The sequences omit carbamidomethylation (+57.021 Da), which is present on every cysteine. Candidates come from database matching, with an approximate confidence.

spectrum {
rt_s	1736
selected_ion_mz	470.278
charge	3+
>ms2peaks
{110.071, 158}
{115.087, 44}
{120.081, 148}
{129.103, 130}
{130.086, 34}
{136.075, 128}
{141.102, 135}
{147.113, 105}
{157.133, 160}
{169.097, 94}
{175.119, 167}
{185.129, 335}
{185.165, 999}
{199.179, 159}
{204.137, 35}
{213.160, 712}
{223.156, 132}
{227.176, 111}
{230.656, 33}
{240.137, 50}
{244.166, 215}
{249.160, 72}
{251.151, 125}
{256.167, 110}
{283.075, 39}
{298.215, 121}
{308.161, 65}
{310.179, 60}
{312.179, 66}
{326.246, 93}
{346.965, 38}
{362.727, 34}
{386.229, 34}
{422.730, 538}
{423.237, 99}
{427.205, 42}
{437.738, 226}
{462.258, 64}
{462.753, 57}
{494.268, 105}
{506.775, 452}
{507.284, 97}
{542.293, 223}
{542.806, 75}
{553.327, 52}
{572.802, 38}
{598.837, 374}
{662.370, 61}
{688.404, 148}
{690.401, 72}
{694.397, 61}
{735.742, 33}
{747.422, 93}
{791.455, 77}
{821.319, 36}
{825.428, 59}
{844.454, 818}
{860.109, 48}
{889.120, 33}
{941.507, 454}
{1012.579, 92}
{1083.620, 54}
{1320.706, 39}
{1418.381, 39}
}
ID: VLLAAPPGHQLHR
Conf.: 0.99
Elemental formula: C64H105N21O15
Cleavages seen: 7 of 12
Order not shown by the fragments: V1-L2, P7-L11
Marked peaks: [(110.071, "immonium H"), (141.102, "internal AP-CO"), (157.133, "internal LA-CO"), (169.097, "internal AP"), (175.119, "y1"), (185.129, "internal LA"), (185.165, "a2"), (199.179, "internal LL-CO"), (213.160, "b2"), (223.156, "internal LH-CO"), (227.176, "internal LL"), (251.151, "internal LH"), (256.167, "internal LAA"), (298.215, "internal LLA"), (312.179, "y2"), (326.246, "b3"), (422.730, "y7++"), (506.775, "y9++"), (542.293, "y10++"), (598.837, "y11++"), (844.454, "y7"), (941.507, "y8")]

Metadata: This one is from Homo sapiens. Peptides were fragmented with HCD.